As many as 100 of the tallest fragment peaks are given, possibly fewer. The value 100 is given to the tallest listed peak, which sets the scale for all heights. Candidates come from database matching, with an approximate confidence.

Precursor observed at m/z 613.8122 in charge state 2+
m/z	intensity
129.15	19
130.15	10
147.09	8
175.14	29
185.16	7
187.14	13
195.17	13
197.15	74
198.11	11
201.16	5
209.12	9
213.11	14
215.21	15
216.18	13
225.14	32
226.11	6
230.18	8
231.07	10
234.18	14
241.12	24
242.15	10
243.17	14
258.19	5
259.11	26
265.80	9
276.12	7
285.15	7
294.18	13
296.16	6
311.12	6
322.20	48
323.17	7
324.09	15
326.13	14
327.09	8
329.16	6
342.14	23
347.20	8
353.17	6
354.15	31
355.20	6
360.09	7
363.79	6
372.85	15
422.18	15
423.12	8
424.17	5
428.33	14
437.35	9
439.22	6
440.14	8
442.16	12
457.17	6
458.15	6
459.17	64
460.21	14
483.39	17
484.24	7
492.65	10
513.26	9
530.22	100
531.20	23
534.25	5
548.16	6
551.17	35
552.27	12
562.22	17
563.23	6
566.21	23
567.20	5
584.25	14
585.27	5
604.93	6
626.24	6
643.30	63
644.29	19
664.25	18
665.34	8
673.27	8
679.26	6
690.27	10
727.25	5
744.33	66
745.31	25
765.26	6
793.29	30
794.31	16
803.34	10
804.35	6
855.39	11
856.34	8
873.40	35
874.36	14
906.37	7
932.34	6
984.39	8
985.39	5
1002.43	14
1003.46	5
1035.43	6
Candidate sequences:
* [Ammonia-loss]-QIEETLAHFR, confident
Elemental formula: C55H83N15O17
Calculated monoisotopic mass: 1225.6091 Da
Mass error: +0.6 ppm
Matched intensity: 53%
Neutral mass: 1225.610 Da
Peak identities:
530.22: y4
197.15: a2
744.33: y6
459.17: y3
643.30: y5
322.20: y2
873.40: y7
225.14: b2
354.15: b3
175.14: y1
745.31: y6 13C
566.21: b5-H2O
531.20: y4 13C
644.29: y5 13C
372.85: y6++
460.21: y3 13C
584.25: b5
874.36: y7 13C
1002.43: y8
326.13: a3
442.16: y3-NH3
855.39: y7-H2O
513.26: y4-NH3
437.35: y7++
984.39: y8-H2O
626.24: y5-NH3
679.26: b6-H2O
1035.43: b9-NH3
355.20: b3 13C
727.25: y6-NH3
1003.46: y8 13C
585.27: b5 13C

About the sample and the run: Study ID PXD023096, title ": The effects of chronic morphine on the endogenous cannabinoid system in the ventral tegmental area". The sample analysed here came from Rattus norvegicus. Recorded for this sample: strain: Sprague Dawley; material: ventral tegmental area tissue; extract: RIPA lysate, SDS-PAGE in-gel trypsin digest. Data acquired on Orbitrap Fusion Lumos. MS2 resolution: low (0.5 m/z tolerance).